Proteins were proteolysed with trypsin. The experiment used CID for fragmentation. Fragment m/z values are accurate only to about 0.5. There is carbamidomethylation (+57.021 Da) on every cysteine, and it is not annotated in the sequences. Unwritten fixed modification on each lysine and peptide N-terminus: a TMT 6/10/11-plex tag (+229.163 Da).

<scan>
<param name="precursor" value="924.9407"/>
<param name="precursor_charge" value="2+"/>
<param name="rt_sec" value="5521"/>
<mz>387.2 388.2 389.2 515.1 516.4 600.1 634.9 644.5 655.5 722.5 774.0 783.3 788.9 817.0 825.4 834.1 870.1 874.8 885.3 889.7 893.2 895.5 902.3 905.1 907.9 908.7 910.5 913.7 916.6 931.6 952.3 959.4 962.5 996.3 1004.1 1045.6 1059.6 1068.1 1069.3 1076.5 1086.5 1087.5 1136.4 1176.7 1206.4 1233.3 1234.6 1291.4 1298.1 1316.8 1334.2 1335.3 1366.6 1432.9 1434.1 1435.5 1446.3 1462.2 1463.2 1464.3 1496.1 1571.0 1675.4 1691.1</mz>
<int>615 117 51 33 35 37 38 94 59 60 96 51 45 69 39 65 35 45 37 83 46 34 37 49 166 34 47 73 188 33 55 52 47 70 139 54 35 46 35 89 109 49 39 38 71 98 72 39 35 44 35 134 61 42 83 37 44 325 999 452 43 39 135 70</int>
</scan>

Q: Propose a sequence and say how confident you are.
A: WVEENAGAFGGDPDR, 99%

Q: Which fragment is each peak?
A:
y3	387.2
y10	962.5
y11	1076.5
b3	644.5
b8	1086.5
y11-NH3	1059.6
b8 iso1	1087.5